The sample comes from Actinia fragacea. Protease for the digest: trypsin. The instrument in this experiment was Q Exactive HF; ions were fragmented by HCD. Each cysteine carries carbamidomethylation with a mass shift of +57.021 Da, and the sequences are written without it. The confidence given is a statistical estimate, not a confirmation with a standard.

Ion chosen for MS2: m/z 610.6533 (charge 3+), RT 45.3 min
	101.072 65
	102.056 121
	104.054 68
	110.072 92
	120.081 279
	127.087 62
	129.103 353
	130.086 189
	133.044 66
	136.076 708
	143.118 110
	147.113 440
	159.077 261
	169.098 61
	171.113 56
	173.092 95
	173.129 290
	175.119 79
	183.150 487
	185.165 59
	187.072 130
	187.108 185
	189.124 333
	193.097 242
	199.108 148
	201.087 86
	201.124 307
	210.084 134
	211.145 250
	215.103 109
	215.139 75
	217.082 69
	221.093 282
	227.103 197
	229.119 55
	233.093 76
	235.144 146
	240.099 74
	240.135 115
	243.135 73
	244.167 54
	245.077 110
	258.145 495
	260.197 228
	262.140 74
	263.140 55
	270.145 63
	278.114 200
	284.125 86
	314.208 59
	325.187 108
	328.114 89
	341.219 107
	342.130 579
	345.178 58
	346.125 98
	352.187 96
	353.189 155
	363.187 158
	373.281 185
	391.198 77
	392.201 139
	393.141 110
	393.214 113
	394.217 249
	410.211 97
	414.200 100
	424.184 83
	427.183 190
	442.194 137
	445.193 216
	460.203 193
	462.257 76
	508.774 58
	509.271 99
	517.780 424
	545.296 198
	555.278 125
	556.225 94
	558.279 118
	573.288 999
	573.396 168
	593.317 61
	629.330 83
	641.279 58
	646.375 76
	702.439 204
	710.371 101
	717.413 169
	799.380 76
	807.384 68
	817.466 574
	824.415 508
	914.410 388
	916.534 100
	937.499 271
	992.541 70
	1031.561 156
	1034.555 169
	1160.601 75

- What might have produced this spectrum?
  KESDIPEDVDETVIIK
P(correct): 99%
Alternatives: none close

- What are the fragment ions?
  102.056 is immonium E | 129.103 is y1-18 | 130.086 is y1-17 | 147.113 is y1 | 173.092 is b3^2 | 240.135 is b2-18 | 258.145 is b2 | 260.197 is y2 | 314.208 is internal TVI | 328.114 is internal DET-18 | 342.130 is internal PED | 345.178 is b3 | 346.125 is internal DET | 373.281 is y3 | 442.194 is b4-18 | 445.193 is internal ESDI | 460.203 is b4 | 545.296 is a5 | 555.278 is b5-18 | 556.225 is internal PEDVD | 573.288 is b5 | 573.396 is y5 | 629.330 is y11^2 | 702.439 is y6 | 799.380 is b7 | 817.466 is y7 | 914.410 is b8 | 916.534 is y8 | 1031.561 is y9 | 1160.601 is y10
Further peaks fit a co-eluting peptide: DAPLNTFVTDK, 2+, precursor 610.81. Ions: 187.072 is b2 | 262.140 is y2 | 284.125 is b3 | 363.187 is y3 | 462.257 is y4 | 710.371 is y6 | 824.415 is y7 | 937.499 is y8 | 1034.555 is y9